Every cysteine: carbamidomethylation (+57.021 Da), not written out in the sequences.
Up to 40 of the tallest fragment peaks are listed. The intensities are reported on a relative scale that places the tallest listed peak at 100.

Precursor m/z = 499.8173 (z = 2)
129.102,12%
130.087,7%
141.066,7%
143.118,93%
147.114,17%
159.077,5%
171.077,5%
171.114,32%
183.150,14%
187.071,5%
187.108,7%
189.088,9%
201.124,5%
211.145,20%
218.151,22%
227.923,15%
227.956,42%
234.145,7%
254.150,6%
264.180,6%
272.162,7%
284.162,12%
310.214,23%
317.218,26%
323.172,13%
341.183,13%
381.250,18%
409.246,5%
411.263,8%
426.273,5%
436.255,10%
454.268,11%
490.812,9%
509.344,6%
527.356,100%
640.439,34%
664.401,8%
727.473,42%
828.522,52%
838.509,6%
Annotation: 129.102 [y1-H2O]; 130.087 [y1-NH3]; 143.118 [a2]; 147.114 [y1]; 171.077 [int. TS-H2O]; 171.114 [b2]; 183.150 [int. LP-CO]; 189.088 [int. TS]; 201.124 [y2-NH3]; 211.145 [int. LP]; 218.151 [y2]; 254.150 [b3-H2O]; 264.180 [y5²⁺]; 272.162 [b3]; 310.214 [int. PIV]; 317.218 [y3]; 341.183 [b4-H2O]; 381.250 [int. PIVA]; 411.263 [int. SLPI]; 454.268 [b5-H2O]; 490.812 [p-H2O²⁺]; 527.356 [y5]; 640.439 [y6]; 664.401 [b7-H2O]; 727.473 [y7]; 828.522 [y8]
Potential peptides:
- GLTSLPIVAK (confidence 99%)
Monoisotopic mass: 997.6172 Da; Mass error: +2.9 ppm; Bond coverage: 7 of 9; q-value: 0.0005; Precursor neutral mass: 997.620 Da

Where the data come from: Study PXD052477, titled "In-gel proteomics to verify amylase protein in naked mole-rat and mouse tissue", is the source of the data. The study covers Mus musculus and Heterocephalus glaber. Experimental condition: extract: in-gel tryptic digest. The proteins were cleaved with trypsin. Fragmentation by HCD; spectra measured on Orbitrap Exploris 480.